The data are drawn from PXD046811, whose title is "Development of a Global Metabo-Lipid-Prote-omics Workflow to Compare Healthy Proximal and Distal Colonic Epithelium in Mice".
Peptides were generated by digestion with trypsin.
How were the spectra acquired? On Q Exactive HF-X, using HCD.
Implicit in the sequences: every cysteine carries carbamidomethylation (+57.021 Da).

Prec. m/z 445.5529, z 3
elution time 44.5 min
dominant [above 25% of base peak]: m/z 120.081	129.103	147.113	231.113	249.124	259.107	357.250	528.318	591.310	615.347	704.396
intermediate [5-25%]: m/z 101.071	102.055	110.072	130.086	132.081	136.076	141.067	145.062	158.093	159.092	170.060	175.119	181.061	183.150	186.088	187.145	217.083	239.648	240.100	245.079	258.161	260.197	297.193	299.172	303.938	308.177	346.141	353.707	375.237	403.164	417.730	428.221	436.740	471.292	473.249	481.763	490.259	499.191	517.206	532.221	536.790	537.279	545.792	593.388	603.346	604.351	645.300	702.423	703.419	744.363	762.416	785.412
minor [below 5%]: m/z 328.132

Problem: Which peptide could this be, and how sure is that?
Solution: DEQQQLDFRR (99%)

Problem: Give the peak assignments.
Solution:
175.12 → y1+
239.65 → y3++
353.71 → y5++
417.73 → y6++
481.76 → y7++
545.79 → y8++
245.08 → b2+
158.09 → y1-NH3+
473.25 → y7-NH3++
536.79 → y8-H2O++
537.28 → y8-NH3++
217.08 → a2+
101.07 → immonium Q
102.06 → immonium E
120.08 → immonium F
Likely co-fragmented peptide: NAITDVTR, charge 2, m/z 445.24; its peaks: b2+ 186.09, b3+ 299.17, y3+ 375.24, y4+ 490.26, y5+ 591.31, y6+ 704.40